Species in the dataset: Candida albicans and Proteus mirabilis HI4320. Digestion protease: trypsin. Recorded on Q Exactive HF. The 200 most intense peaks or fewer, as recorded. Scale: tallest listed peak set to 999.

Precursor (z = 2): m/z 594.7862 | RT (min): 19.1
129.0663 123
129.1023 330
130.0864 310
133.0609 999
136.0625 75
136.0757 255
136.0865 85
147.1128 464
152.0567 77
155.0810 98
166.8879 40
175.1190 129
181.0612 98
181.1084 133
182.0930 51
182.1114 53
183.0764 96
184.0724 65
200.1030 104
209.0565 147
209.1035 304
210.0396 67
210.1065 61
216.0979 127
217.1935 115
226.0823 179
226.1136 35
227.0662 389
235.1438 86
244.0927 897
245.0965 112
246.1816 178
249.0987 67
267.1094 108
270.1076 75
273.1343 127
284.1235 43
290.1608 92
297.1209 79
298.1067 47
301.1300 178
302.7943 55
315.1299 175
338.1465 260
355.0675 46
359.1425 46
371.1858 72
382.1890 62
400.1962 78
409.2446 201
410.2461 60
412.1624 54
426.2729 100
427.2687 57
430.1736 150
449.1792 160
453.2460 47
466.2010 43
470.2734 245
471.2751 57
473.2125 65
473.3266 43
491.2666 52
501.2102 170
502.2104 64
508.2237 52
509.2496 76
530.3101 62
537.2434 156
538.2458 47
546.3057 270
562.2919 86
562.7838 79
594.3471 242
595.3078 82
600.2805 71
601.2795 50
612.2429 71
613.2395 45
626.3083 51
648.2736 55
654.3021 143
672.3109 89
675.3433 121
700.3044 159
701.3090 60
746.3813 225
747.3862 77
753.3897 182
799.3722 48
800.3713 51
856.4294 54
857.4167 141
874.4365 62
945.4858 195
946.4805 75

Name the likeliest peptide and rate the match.
- DQAQAEHYVK [0.99]

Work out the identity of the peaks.
- 147.1128: y1
- 246.1816: y2
- 409.2446: y3
- 546.3057: y4
- 675.3433: y5
- 746.3813: y6
- 874.4365: y7
- 945.4858: y8
- 244.0927: b2
- 315.1299: b3
- 129.1023: y1-H2O
- 130.0864: y1-NH3
- 856.4294: y7-H2O
- 857.4167: y7-NH3
- 226.0823: b2-H2O
- 227.0662: b2-NH3
- 297.1209: b3-H2O
- 298.1067: b3-NH3
- 216.0979: a2
- 338.1465: int AEH
- 400.1962: int HYV
- 412.1624: int EHY-H2O
- 430.1736: int EHY
- 466.2010: int QAEH
- 501.2102: int AEHY
- 136.0757: Imm-Y
- 245.0965: b2 M+1
- 410.2461: y3 M+1
- 502.2104: int AEHY M+1
- 747.3862: y6 M+1

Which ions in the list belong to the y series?
y1, y2, y3, y4, y5, y6, y7 and y8.

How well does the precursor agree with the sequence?
Calc. m/z 594.7858, error +0.6 ppm.

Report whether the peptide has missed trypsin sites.
None present.

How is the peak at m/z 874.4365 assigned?
m/z 874.4365 is y7: the last 7 residues (QAEHYVK), charge 1+.